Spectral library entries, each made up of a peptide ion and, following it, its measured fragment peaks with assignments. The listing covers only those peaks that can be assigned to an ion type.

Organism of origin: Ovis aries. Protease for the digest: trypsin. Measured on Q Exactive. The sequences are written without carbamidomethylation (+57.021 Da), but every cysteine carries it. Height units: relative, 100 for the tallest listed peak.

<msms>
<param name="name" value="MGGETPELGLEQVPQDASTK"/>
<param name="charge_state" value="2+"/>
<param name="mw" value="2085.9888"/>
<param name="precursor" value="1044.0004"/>
<mz_values>147.113 187.071 189.069 199.107 213.086 226.118 227.103 231.097 244.092 246.090 248.160 258.109 284.197 288.118 335.191 340.188 341.145 345.141 375.134 397.210 406.231 412.183 458.170 476.180 521.257 639.336 684.270 728.357 729.349 746.368 797.350 845.438 956.460 973.496 1102.530 1215.619 1272.639 1514.778 1611.817</mz_values>
<intensity_values>5 3 1 1 3 4 9 1 5 3 3 1 1 3 3 6 3 1 1 3 7 4 1 1 4 3 1 5 1 100 2 13 5 1 9 2 23 1 17</intensity_values>
<assignment>"y1" "GE internal" "b2" "TP internal" "ET-H2O internal" "PQ internal" "PE internal" "ET internal" "QD internal" "b3" "y2" "EQ internal" "LGL internal" "GET internal" "y3" "PEL internal" "PQD internal" "GGET internal" "b4" "PELG internal" "y4" "PQDA internal" "b5-H2O" "b5" "y5" "PELGLE internal" "b7-H2O" "y7-H2O" "y7-NH3" "y7" "b8-H2O" "y8" "y9-NH3" "y9" "y10" "y11" "y12" "y14" "y15"</assignment>
</msms>
Estimated confidence: 99%

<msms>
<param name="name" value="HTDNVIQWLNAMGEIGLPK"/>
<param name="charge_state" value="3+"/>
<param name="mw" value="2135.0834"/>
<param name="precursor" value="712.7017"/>
<mz_values>147.113 159.092 186.087 187.071 226.155 228.134 239.113 242.150 244.166 318.109 414.273 468.181 527.355 539.255 549.242 567.250 652.339 662.329 680.333 791.372 808.394 844.454 994.478 1029.538</mz_values>
<intensity_values>5 100 3 4 8 5 6 5 64 5 17 21 8 16 6 88 5 4 35 17 90 11 11 20</intensity_values>
<assignment>"y1" "immonium W" "NA internal" "GE internal" "y2-H2O" "LN internal" "b2" "IQ internal" "y2" "MGE internal" "y4" "b4" "y5" "a5" "b5-H2O" "b5" "a6" "b6-H2O" "b6" "b7-NH3" "b7" "y8" "b8" "y10"</assignment>
</msms>
Estimated confidence: 99%